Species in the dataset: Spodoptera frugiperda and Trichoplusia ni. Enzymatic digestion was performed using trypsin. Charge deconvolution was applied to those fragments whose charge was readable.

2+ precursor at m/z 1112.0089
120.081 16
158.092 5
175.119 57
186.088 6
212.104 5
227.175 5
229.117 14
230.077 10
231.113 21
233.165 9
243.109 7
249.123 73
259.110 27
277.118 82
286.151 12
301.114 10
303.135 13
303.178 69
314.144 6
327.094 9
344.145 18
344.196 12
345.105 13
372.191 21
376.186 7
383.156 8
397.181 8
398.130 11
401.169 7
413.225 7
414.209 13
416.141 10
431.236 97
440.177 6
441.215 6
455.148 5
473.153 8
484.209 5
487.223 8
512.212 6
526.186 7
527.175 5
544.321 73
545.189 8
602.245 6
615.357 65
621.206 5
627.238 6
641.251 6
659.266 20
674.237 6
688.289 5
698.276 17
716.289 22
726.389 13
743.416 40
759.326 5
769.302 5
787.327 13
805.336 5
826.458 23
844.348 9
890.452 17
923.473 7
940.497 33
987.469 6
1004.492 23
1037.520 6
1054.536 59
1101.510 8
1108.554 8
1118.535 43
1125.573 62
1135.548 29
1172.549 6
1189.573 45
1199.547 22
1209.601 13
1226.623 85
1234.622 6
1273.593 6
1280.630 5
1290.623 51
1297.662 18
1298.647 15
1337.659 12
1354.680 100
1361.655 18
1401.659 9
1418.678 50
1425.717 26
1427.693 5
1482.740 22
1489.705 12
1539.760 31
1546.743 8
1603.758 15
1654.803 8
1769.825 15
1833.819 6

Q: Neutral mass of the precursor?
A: The expression (m/z − 1.00728) × 2 evaluates to 2222.003 Da.

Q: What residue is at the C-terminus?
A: R = arginine.

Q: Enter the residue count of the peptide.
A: 21 amino acid residues.

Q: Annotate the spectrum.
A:
| m/z | ion |
|---|---|
| 175.119 | y(1) +R |
| 303.178 | y(2) +Q |
| 431.236 | y(3) +Q |
| 544.321 | y(4) +L |
| 615.357 | y(5) +A |
| 743.416 | y(6) +Q |
| 890.452 | y(7) +M[Oxidation] |
| 1004.492 | y(8) +N |
| 1118.535 | y(9) +N |
| 1189.573 | y(10) +A |
| 1290.623 | y(11) +T |
| 1361.655 | y(12) +A |
| 1418.678 | y(13) +G |
| 1489.705 | y(14) +A |
| 1546.743 | y(15) +G |
| 1603.758 | y(16) +G |
| 1833.819 | y(18) +DN[Deamidated] |
| 277.118 | b(2) +EF |
| 805.336 | b(8) |
| 158.092 | y(1)-17 |
| 286.151 | y(2)-17 |
| 413.225 | y(3)-18 |
| 414.209 | y(3)-17 |
| 726.389 | y(6)-17 |
| 826.458 | y(7)-64 |
| 940.497 | y(8)-64 |
| 987.469 | y(8)-17 |
| 1054.536 | y(9)-64 |
| 1101.510 | y(9)-17 |
| 1125.573 | y(10)-64 |
| 1172.549 | y(10)-17 |
| 1226.623 | y(11)-64 |
| 1273.593 | y(11)-17 |
| 1297.662 | y(12)-64 |
| 1354.680 | y(13)-64 |
| 1401.659 | y(13)-17 |
| 1425.717 | y(14)-64 |
| 1482.740 | y(15)-64 |
| 1539.760 | y(16)-64 |
| 1769.825 | y(18)-64 |
| 259.110 | b(2)-18 |
| 372.191 | b(3)-18 |
| 487.223 | b(4)-18 |
| 602.245 | b(5)-18 |
| 659.266 | b(6)-18 |
| 716.289 | b(7)-18 |
| 787.327 | b(8)-18 |
| 844.348 | b(9)-18 |
| 249.123 | a(2) |
| 186.088 | internal AN |
| 229.117 | internal ID |
| 230.077 | internal N[Deamidated]GG |
| 243.109 | internal GGAG |
| 301.114 | internal N[Deamidated]GGA |
| 344.145 | internal IDN[Deamidated] |
| 345.105 | internal DN[Deamidated]GG |
| 376.186 | internal FID |
| 401.169 | internal IDN[Deamidated]G |
| 120.081 | imm F |

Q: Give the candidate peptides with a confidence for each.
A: EFIDN[Deamidated]GGAGATANNM[Oxidation]QALQQR
Posterior probability: 99%

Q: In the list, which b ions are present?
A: b2 and b8.

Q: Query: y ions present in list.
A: y1, y2, y3, y4, y5, y6, y7, y8, y9, y10, y11, y12, y13, y14, y15, y16 and y18.

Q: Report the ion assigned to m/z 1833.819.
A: That's y(18) at m/z 1833.819, in other words the last 18 residues (DNGGAGATANNMQALQQR), charge 1+.